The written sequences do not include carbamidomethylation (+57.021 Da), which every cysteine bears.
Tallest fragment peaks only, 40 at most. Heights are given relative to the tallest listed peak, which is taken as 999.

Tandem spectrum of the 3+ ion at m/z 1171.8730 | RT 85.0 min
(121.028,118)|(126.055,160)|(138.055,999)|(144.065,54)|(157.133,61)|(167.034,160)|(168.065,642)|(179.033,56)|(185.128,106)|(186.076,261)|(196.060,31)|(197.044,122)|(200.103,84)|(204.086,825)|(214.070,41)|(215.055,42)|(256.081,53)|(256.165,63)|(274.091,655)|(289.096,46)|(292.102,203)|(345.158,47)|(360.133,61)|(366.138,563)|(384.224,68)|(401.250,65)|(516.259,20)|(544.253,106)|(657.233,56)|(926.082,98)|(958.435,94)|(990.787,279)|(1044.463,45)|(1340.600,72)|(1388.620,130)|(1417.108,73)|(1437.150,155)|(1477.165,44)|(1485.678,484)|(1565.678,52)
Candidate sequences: {"ALAQCPPPPAASACAELVREPGCGCCLTCALR": "60%", "other": "40%"}
Peak identities:
(121.028,118) "?"|(126.055,160) "?"|(138.055,999) "?"|(144.065,54) "?"|(157.133,61) "a2"|(167.034,160) "?"|(168.065,642) "?"|(179.033,56) "?"|(185.128,106) "b2"|(186.076,261) "?"|(196.060,31) "?"|(197.044,122) "?"|(200.103,84) "?"|(204.086,825) "?"|(214.070,41) "?"|(215.055,42) "?"|(256.081,53) "?"|(256.165,63) "b3"|(274.091,655) "?"|(289.096,46) "?"|(292.102,203) "?"|(345.158,47) "?"|(360.133,61) "?"|(366.138,563) "?"|(384.224,68) "b4"|(401.250,65) "?"|(516.259,20) "a5"|(544.253,106) "b5"|(657.233,56) "?"|(926.082,98) "?"|(958.435,94) "?"|(990.787,279) "?"|(1044.463,45) "?"|(1340.600,72) "?"|(1388.620,130) "y25(2+)"|(1417.108,73) "?"|(1437.150,155) "y26(2+)"|(1477.165,44) "y27-17(2+)"|(1485.678,484) "y27(2+)"|(1565.678,52) "y28(2+)"

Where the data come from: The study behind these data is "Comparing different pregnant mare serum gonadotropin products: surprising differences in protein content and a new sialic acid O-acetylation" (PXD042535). The origin of the sample is Equus caballus. Recorded for this sample: material: pregnant mare serum gonadotropin product; product: company D. The enzyme used for digestion was trypsin. Analysis was carried out on Q Exactive.